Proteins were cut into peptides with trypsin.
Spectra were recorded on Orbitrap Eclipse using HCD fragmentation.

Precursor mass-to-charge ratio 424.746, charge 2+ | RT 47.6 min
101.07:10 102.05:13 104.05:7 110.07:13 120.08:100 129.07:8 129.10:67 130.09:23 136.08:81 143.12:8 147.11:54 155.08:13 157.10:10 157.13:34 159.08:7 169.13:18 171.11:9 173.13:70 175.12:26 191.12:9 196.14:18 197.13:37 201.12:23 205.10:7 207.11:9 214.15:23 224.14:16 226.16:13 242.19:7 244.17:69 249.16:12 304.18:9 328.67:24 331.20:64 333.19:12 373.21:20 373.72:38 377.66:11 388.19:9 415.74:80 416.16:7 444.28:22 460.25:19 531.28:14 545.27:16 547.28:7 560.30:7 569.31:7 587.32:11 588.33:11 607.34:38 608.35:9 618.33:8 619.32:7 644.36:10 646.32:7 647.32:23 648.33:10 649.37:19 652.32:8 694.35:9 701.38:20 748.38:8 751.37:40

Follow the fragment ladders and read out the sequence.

At charge 2+, a precursor m/z of 424.746 gives a neutral mass of 847.477 Da.

From a start of water plus a proton (19.018), the y ions read from the C-terminal end:
y1 147.11: +128.09 = K
y2 244.17: +97.06 = P
y3 331.20: +87.03 = S
y4 444.28: +113.08 = L/I
y5 607.34: +163.06 = Y
Delta (MH+ - last y): 241.14 = perhaps L/I + Q (order unknown)

What the steps support is [241.14 Da]YLSPK; they leave the rest open. L is written for L/I.

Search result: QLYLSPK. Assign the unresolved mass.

241.14 Da is QL, whose residues add up to 241.143.
Calculated mass 847.480 Da; observed 847.477 Da.

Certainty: 99%
Annotation:
- a1, 101.07
- y1-H2O, 129.10
- y1-NH3, 130.09
- Y immonium, 136.08
- y1, 147.11
- a2, 214.15
- b2-H2O, 224.14
- y2-H2O, 226.16
- y2, 244.17
- y5^2, 304.18
- y3, 331.20
- b3-NH3, 388.19
- prec-H2O^2, 415.74
- y4, 444.28
- b5-H2O, 587.32
- y5, 607.34